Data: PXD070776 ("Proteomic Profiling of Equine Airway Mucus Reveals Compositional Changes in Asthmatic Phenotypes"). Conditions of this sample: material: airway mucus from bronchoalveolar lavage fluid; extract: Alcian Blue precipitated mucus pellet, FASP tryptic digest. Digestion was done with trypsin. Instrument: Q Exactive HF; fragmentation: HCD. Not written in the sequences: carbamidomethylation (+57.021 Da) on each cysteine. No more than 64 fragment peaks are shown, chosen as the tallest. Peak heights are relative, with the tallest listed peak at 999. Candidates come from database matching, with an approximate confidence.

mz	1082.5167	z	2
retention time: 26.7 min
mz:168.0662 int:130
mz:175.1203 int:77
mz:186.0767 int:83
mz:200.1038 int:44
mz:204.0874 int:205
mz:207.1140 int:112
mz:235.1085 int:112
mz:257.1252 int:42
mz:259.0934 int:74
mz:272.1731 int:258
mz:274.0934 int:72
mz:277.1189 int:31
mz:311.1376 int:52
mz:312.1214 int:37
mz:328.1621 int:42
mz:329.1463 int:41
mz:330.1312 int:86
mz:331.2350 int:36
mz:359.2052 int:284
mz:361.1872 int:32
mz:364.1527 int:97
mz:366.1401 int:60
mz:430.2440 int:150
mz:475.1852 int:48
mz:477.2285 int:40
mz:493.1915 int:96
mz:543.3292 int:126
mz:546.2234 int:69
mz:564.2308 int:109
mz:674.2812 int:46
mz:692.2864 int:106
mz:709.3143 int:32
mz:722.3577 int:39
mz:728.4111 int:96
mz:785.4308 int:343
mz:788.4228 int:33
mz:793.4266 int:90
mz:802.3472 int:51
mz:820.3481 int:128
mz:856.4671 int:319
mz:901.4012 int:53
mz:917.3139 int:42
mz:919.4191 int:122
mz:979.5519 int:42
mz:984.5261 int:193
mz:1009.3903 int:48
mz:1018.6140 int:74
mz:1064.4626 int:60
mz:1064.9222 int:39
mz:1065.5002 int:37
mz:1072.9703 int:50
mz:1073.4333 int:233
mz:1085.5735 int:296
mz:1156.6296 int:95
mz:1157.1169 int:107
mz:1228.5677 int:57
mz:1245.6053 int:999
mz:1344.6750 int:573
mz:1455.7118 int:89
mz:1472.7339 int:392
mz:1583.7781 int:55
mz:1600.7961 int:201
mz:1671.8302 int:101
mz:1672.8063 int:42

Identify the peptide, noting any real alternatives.
SFEEAQQVCTQAGGQLASPR
Reliability: secure, 99%
Could also be: n/a

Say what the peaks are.
- y12, 1245.6053
- y13, 1344.6750
- y14, 1472.7339
- y8, 785.4308
- y9, 856.4671
- y11, 1085.5735
- y3, 359.2052
- y2, 272.1731
- y15, 1600.7961
- y10, 984.5261
- y4, 430.2440
- b7, 820.3481
- y5, 543.3292
- b8, 919.4191
- b2, 235.1085
- a2, 207.1140
- b5, 564.2308
- b6, 692.2864
- y16, 1671.8302
- b3, 364.1527
- y7, 728.4111
- b4, 493.1915
- y14-17, 1455.7118
- internal EEA, 330.1312
- y1, 175.1203
- internal EE, 259.0934
- b5-18, 546.2234
- y12-17, 1228.5677
- y15-17, 1583.7781
- b8-18, 901.4012
- internal EAQ-18, 311.1376
- b7-18, 802.3472
- b4-18, 475.1852
- b6-18, 674.2812
- internal AQ, 200.1038
- internal AQQ, 328.1621
- internal QQ, 257.1252
- internal EAQ, 329.1463
- internal EEA-18, 312.1214
- internal FE, 277.1189

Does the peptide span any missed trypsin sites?
It has none.